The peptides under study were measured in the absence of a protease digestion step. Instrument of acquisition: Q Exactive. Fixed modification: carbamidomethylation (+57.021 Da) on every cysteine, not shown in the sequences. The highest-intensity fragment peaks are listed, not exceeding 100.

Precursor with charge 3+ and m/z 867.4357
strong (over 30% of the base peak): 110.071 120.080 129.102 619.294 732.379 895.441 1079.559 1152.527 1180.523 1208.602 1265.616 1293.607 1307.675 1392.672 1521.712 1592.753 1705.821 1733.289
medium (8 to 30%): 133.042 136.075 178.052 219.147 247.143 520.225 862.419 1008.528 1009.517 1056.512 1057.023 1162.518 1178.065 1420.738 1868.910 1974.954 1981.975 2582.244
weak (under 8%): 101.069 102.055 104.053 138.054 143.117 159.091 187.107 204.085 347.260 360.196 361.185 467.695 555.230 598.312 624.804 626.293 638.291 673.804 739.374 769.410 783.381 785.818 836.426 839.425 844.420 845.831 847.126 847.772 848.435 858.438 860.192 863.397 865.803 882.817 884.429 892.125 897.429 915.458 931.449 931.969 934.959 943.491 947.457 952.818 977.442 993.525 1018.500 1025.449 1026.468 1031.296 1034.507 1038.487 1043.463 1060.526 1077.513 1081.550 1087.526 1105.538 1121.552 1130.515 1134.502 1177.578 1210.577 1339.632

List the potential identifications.
FVNQHLCGSHLVEALYLVCGER-[-0.9840]
How sure: 0.99

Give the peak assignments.
  101.069 immonium Q
  102.055 immonium E
  110.071 immonium H
  120.080 immonium F
  133.042 immonium C(cam)
  136.075 immonium Y
  219.147 a2
  247.143 b2
  360.196 y3
  361.185 b3
  520.225 y4
  619.294 y5
  626.293 b5
  732.379 y6
  739.374 b6
  844.420 b15-H2O^2
  895.441 y7
  931.449 y16^2
  934.959 b16^2
  1008.528 y8
  1025.449 b9-H2O
  1043.463 b9
  1056.512 y18^2
  1057.023 y18^2 M+1
  1079.559 y9
  1152.527 a10
  1162.518 b10-H2O
  1177.578 y20^2
  1180.523 b10
  1208.602 y10
  1265.616 a11
  1293.607 b11
  1307.675 y11
  1392.672 b12
  1420.738 y12
  1521.712 b13
  1592.753 b14
  1705.821 b15
  1868.910 b16
  1974.954 y17
  1981.975 b17

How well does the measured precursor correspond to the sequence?
We calculate m/z 867.4335, so the error is +2.5 ppm.

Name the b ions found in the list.
b2, b3, b5, b6, b9, b10, b11, b12, b13, b14, b15, b16 and b17.

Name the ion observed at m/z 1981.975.
Assignment for m/z 1981.975: b17, i.e. the first 17 residues (FVNQHLCGSHLVEALYL), charge 1+.